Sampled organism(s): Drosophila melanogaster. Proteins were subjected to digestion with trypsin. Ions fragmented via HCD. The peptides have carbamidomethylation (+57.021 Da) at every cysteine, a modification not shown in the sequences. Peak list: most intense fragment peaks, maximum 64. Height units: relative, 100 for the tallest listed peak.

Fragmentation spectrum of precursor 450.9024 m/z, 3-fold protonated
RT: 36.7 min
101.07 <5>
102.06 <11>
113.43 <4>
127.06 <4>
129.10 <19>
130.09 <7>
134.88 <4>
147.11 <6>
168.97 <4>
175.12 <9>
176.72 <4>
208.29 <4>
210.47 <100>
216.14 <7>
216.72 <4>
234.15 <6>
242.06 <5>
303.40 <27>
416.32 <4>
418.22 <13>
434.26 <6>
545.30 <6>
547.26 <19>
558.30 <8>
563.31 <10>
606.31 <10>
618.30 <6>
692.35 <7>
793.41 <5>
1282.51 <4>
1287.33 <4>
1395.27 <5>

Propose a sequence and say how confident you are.
  KRGSETEESLSK: almost certain

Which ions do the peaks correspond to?
102.06: E immonium, 129.10: y(1)-18, 130.09: y(1)-17, 147.11: y(1), 216.14: y(2)-18, 234.15: y(2), 434.26: y(4), 545.30: y(5)-18, 558.30: b(5), 563.31: y(5), 692.35: y(6), 793.41: y(7)

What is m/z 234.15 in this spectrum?
m/z 234.15 is assigned as y(2), that is, the last 2 residues (SK), charge 1+.